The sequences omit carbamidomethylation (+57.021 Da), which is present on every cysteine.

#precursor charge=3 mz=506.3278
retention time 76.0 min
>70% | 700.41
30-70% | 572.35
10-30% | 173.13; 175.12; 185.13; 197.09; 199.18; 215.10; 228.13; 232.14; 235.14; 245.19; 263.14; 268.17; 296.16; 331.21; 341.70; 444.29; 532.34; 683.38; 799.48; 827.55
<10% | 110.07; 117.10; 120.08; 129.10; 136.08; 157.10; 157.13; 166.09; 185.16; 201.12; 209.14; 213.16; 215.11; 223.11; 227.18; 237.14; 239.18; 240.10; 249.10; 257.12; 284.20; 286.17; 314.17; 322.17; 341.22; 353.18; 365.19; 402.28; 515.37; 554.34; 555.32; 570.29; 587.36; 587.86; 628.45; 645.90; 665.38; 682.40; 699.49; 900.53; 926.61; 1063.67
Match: LIVQHVQALLVKR
Conf.: 99%
Modifications: none | Chemical formula: C70H125N21O16 | Error: +0.2 ppm
Labelled peaks:
  199.18 a2+
  827.55 y7+
  175.12 y1+
  532.34 y9++
  926.61 y8+
  645.90 y11++
  110.07 imm. H
  1063.67 y9+
  699.49 y6+
  587.86 y10-NH3++
  227.18 b2+
  515.37 y4+
  628.45 y5+
  402.28 y3+

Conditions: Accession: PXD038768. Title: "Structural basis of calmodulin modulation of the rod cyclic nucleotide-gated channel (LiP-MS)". The sample analysed here came from Bos taurus. Sample conditions: material: rod outer segment membranes. Protease used: trypsin. Fragmentation by HCD; spectra measured on Orbitrap Exploris 480.